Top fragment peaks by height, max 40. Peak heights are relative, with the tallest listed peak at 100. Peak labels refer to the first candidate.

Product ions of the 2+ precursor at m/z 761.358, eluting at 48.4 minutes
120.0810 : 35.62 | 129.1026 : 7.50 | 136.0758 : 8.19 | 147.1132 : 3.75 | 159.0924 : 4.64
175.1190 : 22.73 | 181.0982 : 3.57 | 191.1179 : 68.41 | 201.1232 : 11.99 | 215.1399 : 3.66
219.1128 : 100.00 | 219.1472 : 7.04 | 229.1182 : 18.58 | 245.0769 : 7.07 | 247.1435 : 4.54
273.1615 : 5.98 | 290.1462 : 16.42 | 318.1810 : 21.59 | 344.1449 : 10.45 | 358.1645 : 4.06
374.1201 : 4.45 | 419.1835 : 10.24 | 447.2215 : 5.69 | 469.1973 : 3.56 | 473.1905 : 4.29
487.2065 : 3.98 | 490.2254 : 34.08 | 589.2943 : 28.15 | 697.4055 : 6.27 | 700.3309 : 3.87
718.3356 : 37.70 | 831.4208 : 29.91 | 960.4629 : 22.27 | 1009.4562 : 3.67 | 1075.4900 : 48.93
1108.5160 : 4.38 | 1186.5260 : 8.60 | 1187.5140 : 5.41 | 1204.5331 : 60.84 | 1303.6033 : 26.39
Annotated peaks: y1+ at 175.1190, y2+ at 290.1462, y4+ at 490.2254, y5+ at 589.2943, y6+ at 718.3356, y7+ at 831.4208, y8+ at 960.4629, y9+ at 1075.4900, y10+ at 1204.5331, y11+ at 1303.6033, b2+ at 219.1128, b3+ at 318.1810, b4+ at 447.2215, y6-H2O+ at 700.3309, y10-H2O+ at 1186.5260, y10-NH3+ at 1187.5140, a2+ at 191.1179, int. VE-CO at 201.1232, int. FV-CO at 219.1472, int. VE at 229.1182, int. ED at 245.0769, int. FV at 247.1435, int. VED at 344.1449, int. EDE at 374.1201, int. VEDE at 473.1905, int. EDEL at 487.2065, F immonium at 120.0810
Top hit: AFVEDELEVAEDR
Match probability: 99%
Chemical formula: C65H100N16O26 | Calculated monoisotopic mass: 1520.6995 Da | Intensity explained: 90% | Backbone bonds with an ion: 10 of 12 | Species: Psylliodes chrysocephalus

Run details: Origin (species): Psylliodes chrysocephalus. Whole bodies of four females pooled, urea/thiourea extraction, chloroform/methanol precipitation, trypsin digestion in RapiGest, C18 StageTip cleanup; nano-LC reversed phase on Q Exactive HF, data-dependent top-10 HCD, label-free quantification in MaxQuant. Sample details: material: whole body, adult females (pool of 4). Protease for the digest: trypsin. The data were collected using HCD fragmentation.